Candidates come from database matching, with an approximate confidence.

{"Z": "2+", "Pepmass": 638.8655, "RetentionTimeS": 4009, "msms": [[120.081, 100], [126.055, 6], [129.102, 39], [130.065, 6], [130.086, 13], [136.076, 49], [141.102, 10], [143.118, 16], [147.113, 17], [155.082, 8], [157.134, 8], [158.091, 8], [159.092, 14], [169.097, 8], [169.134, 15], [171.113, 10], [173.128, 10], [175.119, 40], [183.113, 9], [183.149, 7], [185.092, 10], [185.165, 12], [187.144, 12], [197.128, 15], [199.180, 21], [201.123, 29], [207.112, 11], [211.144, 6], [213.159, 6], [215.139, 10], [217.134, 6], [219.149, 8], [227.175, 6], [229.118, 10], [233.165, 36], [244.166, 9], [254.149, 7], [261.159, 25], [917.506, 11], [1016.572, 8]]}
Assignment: IFVSTVEQVVR - good, 90%
Molecular formula: C58H97N15O17 | Theoretical neutral mass: 1275.7187 Da | Bond coverage: 3 of 10 | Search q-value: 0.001 | Neutral mass: 1275.716 Da | Residues the ladder does not order: I1-F2, S4-V10
Matched peaks:
mz,ion
120.08,immonium F
175.12,y(1)
233.17,a(2)
261.16,b(2)
917.51,y(8)
1016.57,y(9)
158.09,y(1)-NH3

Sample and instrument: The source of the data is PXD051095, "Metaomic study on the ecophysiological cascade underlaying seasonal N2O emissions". Long-term metaproteomics, resolved with metagenomes, was combined with ex situ kinetic tests to study the ecophysiology of a nitrous oxide (N2O)-emitting wastewater treatment plant community across seasons. The aim was to find the environmental and operational triggers of nitrification imbalance that lead to N2O emissions. Runs are activated sludge biomass samples collected over time. Sample details: organism: wastewater treatment plant microbial community; extract: total protein, tryptic peptides. The proteins were cleaved with trypsin. Instrument and fragmentation method: Q Exactive Plus, HCD.